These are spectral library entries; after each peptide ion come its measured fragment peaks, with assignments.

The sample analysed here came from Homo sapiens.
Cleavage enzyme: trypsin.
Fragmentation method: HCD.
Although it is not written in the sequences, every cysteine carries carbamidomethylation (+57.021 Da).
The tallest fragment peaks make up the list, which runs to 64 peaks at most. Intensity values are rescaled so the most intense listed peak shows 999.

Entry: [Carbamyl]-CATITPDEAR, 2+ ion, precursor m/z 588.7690
m/z = 184.071 | height = 169;
m/z = 186.087 | height = 52;
m/z = 190.081 | height = 82;
m/z = 204.043 | height = 494 | ann = b1;
m/z = 204.079 | height = 44;
m/z = 245.215 | height = 47;
m/z = 246.155 | height = 160 | ann = y2;
m/z = 257.123 | height = 133;
m/z = 272.069 | height = 108;
m/z = 274.150 | height = 53;
m/z = 275.080 | height = 206 | ann = b2;
m/z = 291.148 | height = 54;
m/z = 315.109 | height = 84;
m/z = 316.252 | height = 83;
m/z = 329.090 | height = 118;
m/z = 332.104 | height = 75;
m/z = 333.085 | height = 106;
m/z = 333.122 | height = 63;
m/z = 341.091 | height = 71;
m/z = 358.117 | height = 439 | ann = b3-H2O;
m/z = 366.140 | height = 46;
m/z = 372.132 | height = 94;
m/z = 375.197 | height = 177 | ann = y3;
m/z = 376.127 | height = 115 | ann = b3;
m/z = 392.194 | height = 57;
m/z = 400.128 | height = 104;
m/z = 415.320 | height = 58;
m/z = 426.181 | height = 47;
m/z = 443.134 | height = 62;
m/z = 444.117 | height = 43;
m/z = 457.149 | height = 88;
m/z = 461.144 | height = 48;
m/z = 471.200 | height = 109 | ann = b4-H2O;
m/z = 475.264 | height = 81;
m/z = 490.225 | height = 46 | ann = y4;
m/z = 518.166 | height = 89;
m/z = 520.254 | height = 70;
m/z = 559.410 | height = 60;
m/z = 571.192 | height = 56;
m/z = 572.173 | height = 62;
m/z = 574.858 | height = 484;
m/z = 621.341 | height = 78;
m/z = 633.349 | height = 48;
m/z = 644.296 | height = 154;
m/z = 656.463 | height = 428;
m/z = 688.323 | height = 873 | ann = y6;
m/z = 734.395 | height = 121;
m/z = 801.406 | height = 407 | ann = y7;
m/z = 833.467 | height = 48;
m/z = 885.570 | height = 75;
m/z = 902.453 | height = 416 | ann = y8;
m/z = 904.500 | height = 200;
m/z = 906.480 | height = 53;
m/z = 955.471 | height = 75 | ann = y9-H2O;
m/z = 973.493 | height = 564 | ann = y9;
m/z = 977.513 | height = 440;
m/z = 996.585 | height = 48;
m/z = 1003.569 | height = 999;
m/z = 1014.609 | height = 287;
m/z = 1019.563 | height = 55;
m/z = 1044.593 | height = 80;
m/z = 1046.547 | height = 54;
m/z = 1049.501 | height = 55;
m/z = 1052.615 | height = 44
Estimated confidence: 99%